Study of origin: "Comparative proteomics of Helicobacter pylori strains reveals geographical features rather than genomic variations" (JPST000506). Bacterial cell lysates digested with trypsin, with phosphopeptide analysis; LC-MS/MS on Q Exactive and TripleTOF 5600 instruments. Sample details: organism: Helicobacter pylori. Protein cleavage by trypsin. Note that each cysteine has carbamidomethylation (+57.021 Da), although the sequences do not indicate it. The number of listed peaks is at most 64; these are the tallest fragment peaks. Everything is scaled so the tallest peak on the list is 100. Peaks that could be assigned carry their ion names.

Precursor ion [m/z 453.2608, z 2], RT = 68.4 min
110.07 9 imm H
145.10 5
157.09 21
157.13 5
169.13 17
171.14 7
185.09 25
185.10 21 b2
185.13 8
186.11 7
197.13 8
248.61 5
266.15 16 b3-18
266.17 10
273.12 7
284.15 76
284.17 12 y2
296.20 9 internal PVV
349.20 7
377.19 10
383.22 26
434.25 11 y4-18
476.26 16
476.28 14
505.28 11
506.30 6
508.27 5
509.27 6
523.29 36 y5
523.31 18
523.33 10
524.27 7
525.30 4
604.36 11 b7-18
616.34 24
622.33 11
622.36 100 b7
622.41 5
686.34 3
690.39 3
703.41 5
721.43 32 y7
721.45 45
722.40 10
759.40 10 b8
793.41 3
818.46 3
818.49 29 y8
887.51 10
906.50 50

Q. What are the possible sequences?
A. SPVVAPAHK
Chance of being right: 0.98